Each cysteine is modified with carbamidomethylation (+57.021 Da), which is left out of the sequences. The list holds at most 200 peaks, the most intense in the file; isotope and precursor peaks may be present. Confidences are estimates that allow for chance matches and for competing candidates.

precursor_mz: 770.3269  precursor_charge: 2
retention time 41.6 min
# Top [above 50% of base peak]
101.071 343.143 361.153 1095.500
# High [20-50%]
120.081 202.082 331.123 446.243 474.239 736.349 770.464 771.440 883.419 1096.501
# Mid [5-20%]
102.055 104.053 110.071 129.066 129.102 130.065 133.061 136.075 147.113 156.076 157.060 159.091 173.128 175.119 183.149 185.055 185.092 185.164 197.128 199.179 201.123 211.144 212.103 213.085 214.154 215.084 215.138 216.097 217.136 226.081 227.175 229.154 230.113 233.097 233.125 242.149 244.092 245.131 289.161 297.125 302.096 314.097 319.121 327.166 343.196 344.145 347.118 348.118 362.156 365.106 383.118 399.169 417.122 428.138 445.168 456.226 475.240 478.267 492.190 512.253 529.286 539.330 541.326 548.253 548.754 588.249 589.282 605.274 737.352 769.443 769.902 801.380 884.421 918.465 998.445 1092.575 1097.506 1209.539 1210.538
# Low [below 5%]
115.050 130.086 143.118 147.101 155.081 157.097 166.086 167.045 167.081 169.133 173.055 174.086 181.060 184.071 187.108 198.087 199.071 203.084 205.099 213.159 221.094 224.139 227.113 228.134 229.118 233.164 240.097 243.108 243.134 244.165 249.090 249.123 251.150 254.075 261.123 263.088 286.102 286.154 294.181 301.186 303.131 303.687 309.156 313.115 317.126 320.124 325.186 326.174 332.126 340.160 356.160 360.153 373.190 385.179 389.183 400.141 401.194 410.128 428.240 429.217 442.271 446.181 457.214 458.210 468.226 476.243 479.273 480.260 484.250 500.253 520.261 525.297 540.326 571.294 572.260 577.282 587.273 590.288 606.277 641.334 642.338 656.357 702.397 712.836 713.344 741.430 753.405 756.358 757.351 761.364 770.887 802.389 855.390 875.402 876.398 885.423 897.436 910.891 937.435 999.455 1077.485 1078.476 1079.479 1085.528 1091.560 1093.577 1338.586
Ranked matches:
1. SNENPDFFNWNR [0.90]
PTMs: none
Calculated monoisotopic mass: 1538.6539 Da
Precursor mass error: -9.5 ppm
Share of listed intensity explained: 30%
Residues whose order the peaks leave open: S1-N2, N9-W10
Fragment assignments: 175.119 = y1, 289.161 = y2, 589.282 = y4, 736.349 = y5, 883.419 = y6, 998.445 = y7, 1095.500 = y8, 548.253 = y8²⁺, 1209.539 = y9, 605.274 = y9²⁺, 1338.586 = y10, 202.082 = b2, 331.123 = b3, 445.168 = b4, 458.210 = y3-NH3, 572.260 = y4-NH3, 1077.485 = y8-H2O, 1078.476 = y8-NH3, 184.071 = b2-H2O, 185.055 = b2-NH3, 313.115 = b3-H2O, 314.097 = b3-NH3, 428.138 = b4-NH3, 174.086 = a2, 303.131 = a3, 360.153 = int(PDF), 102.055 = imm E, 120.081 = imm F, 159.091 = imm W, 203.084 = b2+i, 332.126 = b3+i, 548.754 = y8²⁺+i, 590.288 = y4+i, 737.352 = y5+i, 884.421 = y6+i, 885.423 = y6+2i, 999.455 = y7+i, 1079.479 = y8-NH3+i, 1096.501 = y8+i, 1097.506 = y8+2i, 1210.538 = y9+i

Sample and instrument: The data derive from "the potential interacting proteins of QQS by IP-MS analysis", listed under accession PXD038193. The sample material stems from Arabidopsis thaliana. Experimental condition: material: anthers; time: flower stage 12-15; genotype: wild type; extract: anti-FLAG immunoprecipitation. enzyme=trypsin. Instrument: LTQ; fragmentation: HCD.